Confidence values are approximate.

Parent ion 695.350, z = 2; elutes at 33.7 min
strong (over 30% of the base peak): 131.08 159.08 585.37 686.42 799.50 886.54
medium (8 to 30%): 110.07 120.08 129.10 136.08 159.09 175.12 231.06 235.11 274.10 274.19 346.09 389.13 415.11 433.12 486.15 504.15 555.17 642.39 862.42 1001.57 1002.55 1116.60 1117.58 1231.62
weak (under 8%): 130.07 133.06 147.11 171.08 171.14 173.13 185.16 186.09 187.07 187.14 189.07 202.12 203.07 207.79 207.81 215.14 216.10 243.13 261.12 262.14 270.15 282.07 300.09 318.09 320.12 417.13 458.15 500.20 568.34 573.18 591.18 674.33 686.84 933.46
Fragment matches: 175.12 is y1+; 274.19 is y2+; 585.37 is y5+; 686.42 is y6+; 799.50 is y7+; 886.54 is y8+; 1001.57 is y9+; 1116.60 is y10+; 1231.62 is y11+; 159.08 is b2+; 274.10 is b3+; 389.13 is b4+; 504.15 is b5+; 568.34 is y5-NH3+; 486.15 is b5-H2O+; 573.18 is b6-H2O+; 131.08 is a2+; 187.07 is internal AD; 187.14 is internal IT-CO; 203.07 is internal DS; 215.14 is internal IT; 231.06 is internal DD; 300.09 is internal DDS-H2O; 318.09 is internal DDS; 346.09 is internal DDD; 417.13 is internal ADDD; 433.12 is internal DDDS
Proposed peptide: SADDDSITPTLVR (secure)
Modifications: none
Chemical formula: C57H96N16O24
Bond coverage: 9 of 12
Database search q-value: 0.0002

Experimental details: Cleavage enzyme: trypsin. Acquisition details: instrument Q Exactive, fragmentation HCD.